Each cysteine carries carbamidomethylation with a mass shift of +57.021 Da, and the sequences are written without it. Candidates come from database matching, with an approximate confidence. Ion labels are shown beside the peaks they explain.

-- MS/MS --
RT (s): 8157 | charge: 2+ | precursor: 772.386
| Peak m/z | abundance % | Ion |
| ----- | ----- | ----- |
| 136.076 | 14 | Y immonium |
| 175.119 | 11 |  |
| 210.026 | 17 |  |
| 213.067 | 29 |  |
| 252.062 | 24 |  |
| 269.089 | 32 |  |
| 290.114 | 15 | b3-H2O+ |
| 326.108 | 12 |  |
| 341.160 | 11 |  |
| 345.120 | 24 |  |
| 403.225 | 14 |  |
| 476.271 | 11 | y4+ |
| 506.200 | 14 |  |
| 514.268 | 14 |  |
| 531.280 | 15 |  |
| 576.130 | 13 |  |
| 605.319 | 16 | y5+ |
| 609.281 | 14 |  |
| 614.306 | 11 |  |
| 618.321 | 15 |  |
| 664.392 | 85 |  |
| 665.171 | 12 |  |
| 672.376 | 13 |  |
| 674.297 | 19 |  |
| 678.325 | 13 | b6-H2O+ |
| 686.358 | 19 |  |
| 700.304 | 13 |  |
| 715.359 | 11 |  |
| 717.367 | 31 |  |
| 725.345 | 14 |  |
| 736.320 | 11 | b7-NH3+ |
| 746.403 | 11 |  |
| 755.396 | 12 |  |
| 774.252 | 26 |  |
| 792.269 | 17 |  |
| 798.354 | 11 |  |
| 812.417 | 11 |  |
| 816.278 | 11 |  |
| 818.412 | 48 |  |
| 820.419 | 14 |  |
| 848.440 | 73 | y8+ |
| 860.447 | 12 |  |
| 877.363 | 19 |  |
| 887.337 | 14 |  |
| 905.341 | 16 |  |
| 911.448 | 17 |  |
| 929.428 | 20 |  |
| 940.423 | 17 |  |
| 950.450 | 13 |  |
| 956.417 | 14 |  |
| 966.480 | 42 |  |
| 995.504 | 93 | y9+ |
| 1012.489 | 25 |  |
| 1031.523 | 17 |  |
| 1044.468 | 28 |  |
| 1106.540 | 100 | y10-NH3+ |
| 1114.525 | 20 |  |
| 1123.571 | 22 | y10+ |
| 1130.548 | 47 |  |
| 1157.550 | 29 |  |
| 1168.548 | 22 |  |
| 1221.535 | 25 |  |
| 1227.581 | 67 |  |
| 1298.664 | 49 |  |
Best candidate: YSGLQFGSVESLEK
ID confidence: highly likely
Competing matches: none found
PTMs: none
Chemical formula: C69H106N16O24
Theoretical neutral mass: 1542.7566 Da
Matched intensity: 24%
Cleavages seen: 5 of 13
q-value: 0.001
Source protein: AT hook motif-containing protein (BN1205_093380, A0A125YFW2)
Residues whose order the peaks leave open: Y1-L4, G7-V9, S11-K14

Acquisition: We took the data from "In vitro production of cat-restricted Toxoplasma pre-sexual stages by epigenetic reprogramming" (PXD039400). Species in the dataset: Homo sapiens and Toxoplasma gondii RH. Experimental condition: strain: RH AP2XII-1 mAID / AP2XI-2 mAID; material: infected human foreskin fibroblast cells; genotype: AP2XII-1 and AP2XI-2 conditional double knockdown (auxin-inducible degron); treatment: indole-3-acetic acid (AP2 depletion); time: 48 h; medium: DMEM with 10% fetal bovine serum. For digestion, trypsin was used. The measurements were made on Q Exactive HF.